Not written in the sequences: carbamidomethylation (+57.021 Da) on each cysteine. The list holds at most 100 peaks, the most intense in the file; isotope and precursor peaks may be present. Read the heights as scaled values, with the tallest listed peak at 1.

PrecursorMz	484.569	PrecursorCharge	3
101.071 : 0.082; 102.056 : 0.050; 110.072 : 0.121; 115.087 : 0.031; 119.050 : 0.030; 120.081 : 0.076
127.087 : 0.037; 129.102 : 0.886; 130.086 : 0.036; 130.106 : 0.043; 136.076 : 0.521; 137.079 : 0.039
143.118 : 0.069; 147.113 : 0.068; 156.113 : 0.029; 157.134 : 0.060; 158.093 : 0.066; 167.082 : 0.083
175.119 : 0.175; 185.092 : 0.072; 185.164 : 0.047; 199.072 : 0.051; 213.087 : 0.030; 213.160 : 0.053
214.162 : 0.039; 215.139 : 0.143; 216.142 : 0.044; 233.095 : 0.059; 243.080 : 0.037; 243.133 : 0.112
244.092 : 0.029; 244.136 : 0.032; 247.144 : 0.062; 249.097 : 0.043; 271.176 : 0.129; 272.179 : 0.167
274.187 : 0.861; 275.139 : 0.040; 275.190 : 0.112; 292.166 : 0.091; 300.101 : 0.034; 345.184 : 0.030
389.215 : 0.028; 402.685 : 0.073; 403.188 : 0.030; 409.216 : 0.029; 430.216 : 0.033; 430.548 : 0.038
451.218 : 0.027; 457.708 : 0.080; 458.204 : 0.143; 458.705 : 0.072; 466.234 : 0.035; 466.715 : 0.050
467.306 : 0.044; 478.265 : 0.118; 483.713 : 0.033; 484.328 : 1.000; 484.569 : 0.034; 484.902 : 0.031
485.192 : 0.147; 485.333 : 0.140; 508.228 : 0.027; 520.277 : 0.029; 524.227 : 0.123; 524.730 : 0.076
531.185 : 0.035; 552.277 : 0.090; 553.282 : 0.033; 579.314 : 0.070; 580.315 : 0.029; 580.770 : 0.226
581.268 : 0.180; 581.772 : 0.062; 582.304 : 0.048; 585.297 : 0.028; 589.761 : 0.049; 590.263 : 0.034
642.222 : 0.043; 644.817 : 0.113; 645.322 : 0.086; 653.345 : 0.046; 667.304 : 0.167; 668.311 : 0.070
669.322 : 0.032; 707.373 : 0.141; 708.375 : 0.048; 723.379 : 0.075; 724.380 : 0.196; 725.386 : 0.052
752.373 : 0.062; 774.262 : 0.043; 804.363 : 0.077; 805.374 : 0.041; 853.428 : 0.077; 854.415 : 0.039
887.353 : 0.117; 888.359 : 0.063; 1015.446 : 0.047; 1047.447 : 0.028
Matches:
1. YKIDQHDYDVR: confident, 99%
PTMs: none | Chemical formula: C64H94N18O21 | Theoretical neutral mass: 1450.6841 Da | Bond coverage: 10 of 10 | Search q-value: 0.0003 | Order not shown by the fragments: none
Ions assigned: 175.12 y1; 274.19 y2; 389.22 y3; 552.28 y4; 667.30 y5; 804.36 y6; 402.69 y6++; 466.72 y7++; 1047.45 y8; 524.23 y8++; 580.77 y9++; 644.82 y10++; 430.22 y10+++; 292.17 b2; 520.28 b4; 589.76 b9++; 158.09 y1-NH3; 457.71 y7-H2O++; 458.20 y7-NH3++; 275.14 b2-NH3; 484.57 parent+++; 244.09 int DQ; 531.19 int HDYD; 101.07 imm Q; 110.07 imm H; 136.08 imm Y; 137.08 imm Y isotope; 275.19 y2 isotope; 403.19 y6++ isotope; 430.55 y10+++ isotope; 458.71 y7-NH3++ isotope; 484.90 parent+++ isotope; 524.73 y8++ isotope; 553.28 y4 isotope; 581.27 y9++ isotope; 581.77 y9++ 2nd isotope; 590.26 b9++ isotope; 645.32 y10++ isotope; 668.31 y5 isotope; 805.37 y6 isotope

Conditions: Recorded for this sample: organism: Synechococcus; treatment: cyanophage infection. Protease used: trypsin. The instrument in this experiment was Q Exactive; ions were fragmented by HCD.